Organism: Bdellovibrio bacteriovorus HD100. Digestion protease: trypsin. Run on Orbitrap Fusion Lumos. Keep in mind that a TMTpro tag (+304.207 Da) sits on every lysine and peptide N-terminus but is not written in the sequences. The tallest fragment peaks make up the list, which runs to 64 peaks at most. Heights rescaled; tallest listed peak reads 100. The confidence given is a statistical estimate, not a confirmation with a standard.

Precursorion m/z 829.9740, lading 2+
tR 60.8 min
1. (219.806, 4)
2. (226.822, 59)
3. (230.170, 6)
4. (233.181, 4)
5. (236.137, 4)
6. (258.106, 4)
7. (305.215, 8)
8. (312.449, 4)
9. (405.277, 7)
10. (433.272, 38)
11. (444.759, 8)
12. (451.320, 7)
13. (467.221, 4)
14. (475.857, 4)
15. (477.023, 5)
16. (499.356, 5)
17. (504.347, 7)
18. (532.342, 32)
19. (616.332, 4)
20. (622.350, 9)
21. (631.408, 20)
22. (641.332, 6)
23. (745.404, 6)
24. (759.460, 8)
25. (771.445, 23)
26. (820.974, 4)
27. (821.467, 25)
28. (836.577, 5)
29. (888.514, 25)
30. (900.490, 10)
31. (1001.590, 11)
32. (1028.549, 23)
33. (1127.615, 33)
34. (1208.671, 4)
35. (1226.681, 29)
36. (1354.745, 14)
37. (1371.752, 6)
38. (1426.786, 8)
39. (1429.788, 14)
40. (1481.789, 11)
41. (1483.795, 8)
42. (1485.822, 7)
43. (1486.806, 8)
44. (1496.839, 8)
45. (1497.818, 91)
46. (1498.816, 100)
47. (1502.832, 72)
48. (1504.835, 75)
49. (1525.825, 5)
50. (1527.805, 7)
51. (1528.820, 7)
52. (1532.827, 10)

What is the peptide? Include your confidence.
  QVVQELNQQIR, probability 0.90

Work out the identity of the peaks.
b1: 433.272
y9: 1127.615
b2: 532.342
y10: 1226.681
b5: 888.514
p-NH3++: 821.467
y8: 1028.549
y6: 771.445
b3: 631.408
b6: 1001.590
y7: 900.490
tag ion: 305.215
b4: 759.460
a1: 405.277
a2: 504.347
y5-NH3: 641.332
b9: 1371.752
p-H2O++: 820.974
y10-H2O: 1208.671

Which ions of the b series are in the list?
b1, b2, b3, b4, b5, b6 and b9.